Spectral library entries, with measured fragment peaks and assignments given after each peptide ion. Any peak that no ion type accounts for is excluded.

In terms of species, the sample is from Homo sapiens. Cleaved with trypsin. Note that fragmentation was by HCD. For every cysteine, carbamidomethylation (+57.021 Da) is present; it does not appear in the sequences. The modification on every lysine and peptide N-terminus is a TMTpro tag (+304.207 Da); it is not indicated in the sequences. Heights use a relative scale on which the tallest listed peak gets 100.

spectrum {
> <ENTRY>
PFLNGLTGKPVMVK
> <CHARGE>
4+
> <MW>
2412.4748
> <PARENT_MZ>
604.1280
peak_mz	rel. int.	assignment
120.081	15.1	imm. F
144.077	4.8	internal-NG-CO
169.133	37.1	internal-PV-CO
172.072	10.8	internal-NG
197.128	25.8	internal-PV
228.134	7.3	internal-LN
305.216	53.8	tag ion
328.169	9.1	internal-PVM
439.280	5.5	y5++
451.322	67.5	y1
490.333	24.8	internal-GK
521.344	18.7	a2
549.337	100.0	b2
550.391	40.8	y2
591.380	45.5	internal-TGK
634.426	9.0	a3
662.421	47.9	b3
681.430	49.4	y3
683.942	12.3	y7++
684.443	12.4	y7++ isotope
734.465	17.4	y8++
734.967	18.0	y8++ isotope
760.465	5.2	b9-NH3++
768.974	9.6	b9++
769.476	12.3	b9++ isotope
776.465	18.4	b4
780.496	9.6	y4
815.474	6.3	b5-H2O
833.485	55.9	b5
877.551	48.0	y5
946.569	5.2	b6
}
Match probability: 99%